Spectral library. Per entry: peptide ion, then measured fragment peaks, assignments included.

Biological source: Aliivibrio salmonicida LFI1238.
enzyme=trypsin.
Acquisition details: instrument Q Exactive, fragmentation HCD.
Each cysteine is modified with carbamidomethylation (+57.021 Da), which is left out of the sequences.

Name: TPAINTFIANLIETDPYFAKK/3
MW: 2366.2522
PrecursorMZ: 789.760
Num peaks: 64
169.098 14 int. PA
169.134 14
171.113 22 a(2)
175.119 28
183.149 15
185.129 14 int. AI
186.087 21 int. AN
187.108 11
197.129 13
199.108 24 b(2)
199.181 13 int. LI-CO
200.139 19 int. AK
201.124 24
211.145 12
215.139 17 int. IE-CO
216.098 11 int. NT
217.137 12
219.149 15
226.118 17
227.176 12 int. LI
228.135 15 int. IN
229.119 11
233.128 16 int. PY-CO
233.165 15 int. FI-CO
242.150 10 a(3)
243.134 14 int. IE
245.132 12
252.135 11 b(3)-H2O
261.123 19 int. PY
261.160 11 int. FI
270.145 37 b(3)
282.182 10 int. PAI
299.172 20 int. AIN
346.246 11 y(3)
377.219 18 y(6)++
396.225 10 int. PAIN
408.194 14 int. PYF
428.286 16
465.257 11
479.230 13 int. PYFA
493.313 20 y(4)
497.273 13 b(5)
540.774 11 y(9)-H2O++
579.325 14
598.321 14 b(6)
607.324 13 int. PYFAK
625.337 11
631.380 10
727.377 14 b(7)-H2O
745.389 21 b(7)
753.429 100 y(6)
845.475 13
858.475 20 b(8)
868.455 15 y(7)
929.512 15 b(9)
958.554 10
969.505 22 y(8)
1026.530 12 b(10)-NH3
1043.558 29 b(10)
1074.633 32
1080.537 19 y(9)-H2O
1098.549 46 y(9)
1186.648 14
1211.634 33 y(10)
ID confidence: probable, 95%

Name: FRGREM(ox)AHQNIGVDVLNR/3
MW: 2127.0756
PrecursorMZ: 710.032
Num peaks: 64
147.113 4
158.092 2 y(1)-NH3
173.128 3
175.119 13 y(1)
186.124 3
201.124 2
204.134 11
226.118 2
240.134 3
272.136 3 y(2)-NH3
272.171 8
276.065 2
287.150 3 b(2)-NH3
289.162 2 y(2)
309.677 4
317.218 2
351.166 2
369.177 2
434.226 3
442.236 2
442.737 3
455.245 2
469.241 3
486.268 4
501.314 20 y(4)
524.757 3
543.263 2
552.326 2
581.779 4
590.292 5
595.343 2
595.844 5
609.810 3
616.343 3 y(5)
632.838 2 y(11)++
643.379 4
644.360 7
651.885 16
652.386 31
660.021 2
660.352 3
677.355 4
677.841 2
680.025 2
682.696 2
683.024 14
688.699 100 p-CH4SO+++
698.349 3
704.033 3 p-H2O+++
704.357 9 p-NH3+++
772.430 11 y(7)
773.880 3
782.392 11
782.894 12
798.387 2
806.381 3
814.391 6 b(14)++
814.893 7 b(14)++ iso1
880.958 3
885.518 3 y(8)
945.488 2
999.555 4 y(9)
1127.616 2 y(10)
1214.616 2
ID confidence: secure, 99%

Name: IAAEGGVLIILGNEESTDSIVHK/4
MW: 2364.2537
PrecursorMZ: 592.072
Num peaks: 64
169.134 16
171.113 17 int. LG
172.072 32 int. GN
173.128 28 int. SI-CO
185.129 27 b(2)
195.076 13
197.129 18
199.181 100 int. LI-CO
201.087 14 int. AE
201.123 24 int. SI
214.119 16 int. GGV
215.139 15
227.175 53 int. LI
230.113 38
237.135 15 int. VH
243.134 16
244.093 20 int. NE
266.161 39 y(2)-H2O
268.165 15
284.088 23
284.172 71 y(2)
285.156 21 int. LGN
294.181 21
301.114 25 int. GNE
327.202 22 int. GGVL
343.162 13 int. EGGV
355.070 29
369.176 15
383.240 39 y(3)
386.203 18
414.198 18 int. LGNE
414.745 16
428.287 28
440.286 16
457.240 14
485.236 33
499.251 19 b(6)
527.282 22
570.326 26 a(7)
580.308 15 b(7)-H2O
583.357 35 y(5)
598.320 88 b(7)
613.368 29
649.801 13 y(12)-NH3++
658.310 42 y(12)++
666.386 20
666.890 21
683.407 14 a(8)
698.385 23 y(6)
711.402 73 b(8)
714.852 38 y(13)++
715.922 21
771.394 20 y(14)++
772.462 27
772.965 29
799.432 33 y(7)
824.487 29 b(9)
828.490 15
879.447 14
886.462 75 y(8)
997.494 18 y(9)-H2O
1015.505 46 y(9)
1144.546 18 y(10)
1315.613 31 y(12)
ID confidence: secure, 99%

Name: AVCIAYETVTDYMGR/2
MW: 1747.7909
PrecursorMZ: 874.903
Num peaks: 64
129.102 10
133.043 70 immonium C(cam)
136.076 18 immonium Y
143.118 29 a(2)
147.113 13
171.113 50 b(2)
175.119 12 y(1)
180.102 22
185.165 9
213.160 7
221.095 7
231.080 13
232.140 15 y(2)
233.128 7
239.175 9
240.134 36
246.127 60 int. CI-CO
249.090 15
254.150 7
260.106 8 int. VC
260.197 16
261.126 23
274.122 31 int. CI
284.197 32
325.223 8
331.143 100 b(3)
332.164 8
344.163 13
345.159 43 int. CIA
353.218 18
360.159 9
362.173 13
389.182 19
401.185 7
415.201 10
416.196 11
431.232 13
444.227 14 b(4)
459.202 7
473.308 10
514.269 10
515.265 11 b(5)
526.244 53 y(4)
604.349 9
610.328 11
641.271 12 y(5)
651.847 10
693.366 9
718.391 23
742.318 32 y(6)
831.475 18
841.387 19 y(7)
942.432 40 y(8)
959.535 15
960.458 10
1053.466 9 y(9)-H2O
1071.477 42 y(9)
1122.597 14
1202.625 7
1219.650 88
1234.541 59 y(10)
1305.578 57 y(11)
1320.697 27
1418.661 14 y(12)
ID confidence: secure, 99%

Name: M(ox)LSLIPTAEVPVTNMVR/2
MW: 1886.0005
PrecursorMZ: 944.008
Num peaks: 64
130.065 1
136.076 2
145.960 2
145.967 3
146.078 2
147.113 2
169.134 6
171.113 3 int. PT-CO
173.129 2 int. LS-CO
175.119 3 y(1)
180.102 1
187.144 2
197.129 6 b(2)-CH4SO
199.108 2 int. PT
201.123 5 int. LS
215.139 2
227.103 2
233.132 20 a(2)
261.127 39 b(2)
266.150 2
284.160 2 b(3)-CH4SO
286.139 3
296.197 3 int. VPV
312.138 2
314.208 4 int. LSL
329.190 2
330.148 23 b(3)-H2O
348.159 16 b(3)
374.211 3
379.234 5
397.245 3 b(4)-CH4SO
399.187 3 int. PTAE
415.237 3
416.219 2
427.291 2 int. LSLI
433.248 4 a(4)
443.232 30 b(4)-H2O
455.286 2
461.243 17 b(4)
482.333 2
498.256 3 int. PTAEV
510.329 5 b(5)-CH4SO
529.305 2
546.333 6 a(5)
556.318 2 b(5)-H2O
559.288 2
574.327 5 b(5)
620.319 1 y(5)
657.347 1 y(12)++
765.400 2
799.413 2 y(7)-NH3
816.440 14 y(7)
915.508 6 y(8)
1022.034 2
1044.554 4 y(9)
1115.589 3 y(10)
1216.642 2 y(11)
1269.663 3
1295.681 4 y(12)-H2O
1296.673 4 y(12)-NH3
1313.689 100 y(12)
1426.773 6 y(13)
1539.855 2 y(14)
1627.891 1
ID confidence: secure, 99%

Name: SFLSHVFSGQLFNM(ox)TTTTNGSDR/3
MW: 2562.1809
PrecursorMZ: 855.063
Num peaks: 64
181.061 12
183.077 14
191.118 16
197.128 20
201.123 11 int. LS
207.113 40 a(2)
215.139 11
219.113 12
225.098 17 int. SH
228.098 100
230.114 39
235.108 29 b(2)
242.150 19 int. QL
243.109 17
246.108 43
262.086 20 int. NM(ox)
262.118 13 int. FN
273.119 12 y(2)-NH3
283.144 20
310.176 26
311.139 11
324.167 11 int. SHV
354.141 11
365.182 22
375.166 22
385.256 15
393.177 29
434.199 26 y(4)
480.282 20
544.289 14 a(5)
545.770 11 b(10)++
548.243 36 y(5)
554.272 17 b(5)-H2O
572.283 24 b(5)
643.357 14 a(6)
649.290 44 y(6)
654.356 15
671.351 55 b(6)
696.358 29
750.338 67 y(7)
769.400 11
818.420 28 b(7)
824.458 21
824.920 13
851.385 71 y(8)
889.465 13
905.451 11 b(8)
923.521 14
952.432 72 y(9)
979.501 15
1004.024 15
1035.469 21 y(10)-CH4SO
1052.565 14
1085.557 11
1090.532 63 b(10)
1099.467 12 y(10)
1132.488 12
1149.512 33 y(11)-CH4SO
1181.606 32
1203.617 35 b(11)
1213.511 22 y(11)
1294.685 19
1350.687 14 b(12)
1536.792 17
ID confidence: probable, 90%